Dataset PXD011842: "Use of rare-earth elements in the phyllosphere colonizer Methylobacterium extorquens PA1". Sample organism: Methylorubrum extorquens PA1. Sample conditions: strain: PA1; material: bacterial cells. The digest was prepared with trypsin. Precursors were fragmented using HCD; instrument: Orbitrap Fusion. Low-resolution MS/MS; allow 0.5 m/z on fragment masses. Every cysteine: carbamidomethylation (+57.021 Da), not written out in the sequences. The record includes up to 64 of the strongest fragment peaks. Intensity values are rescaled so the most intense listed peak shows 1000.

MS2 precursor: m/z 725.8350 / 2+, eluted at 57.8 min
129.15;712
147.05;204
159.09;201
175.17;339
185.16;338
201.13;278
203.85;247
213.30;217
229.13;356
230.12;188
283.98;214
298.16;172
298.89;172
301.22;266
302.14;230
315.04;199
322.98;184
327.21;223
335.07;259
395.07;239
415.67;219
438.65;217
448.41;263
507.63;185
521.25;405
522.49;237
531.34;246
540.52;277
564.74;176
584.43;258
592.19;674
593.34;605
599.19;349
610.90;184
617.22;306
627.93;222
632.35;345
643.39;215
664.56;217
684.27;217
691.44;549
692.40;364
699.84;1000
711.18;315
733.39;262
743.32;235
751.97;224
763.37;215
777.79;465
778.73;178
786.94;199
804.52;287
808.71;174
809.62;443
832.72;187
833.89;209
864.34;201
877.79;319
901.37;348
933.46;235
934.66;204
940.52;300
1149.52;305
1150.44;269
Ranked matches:
* EATSEELVAWCR: 99%
Molecular formula: C61H95N17O22S
Monoisotopic mass: 1449.6558 Da
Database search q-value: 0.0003
From protein: 3-methylmercaptopropionyl-CoA ligase (KEC54_23400, A0AAX3WCN0)
Location: 495-506
Taxon: Methylorubrum extorquens
Neutral mass: 1449.655 Da
Peaks accounted for:
ion	m/z
y1 +R	175.17
y2 +C	335.07
y3 +W	521.25
y4 +A	592.19
y5 +V	691.44
y6 +L	804.52
y7 +E	933.46
y9 +SE	1149.52
b2 +EA	201.13
W immonium	159.09
y9 M+1	1150.44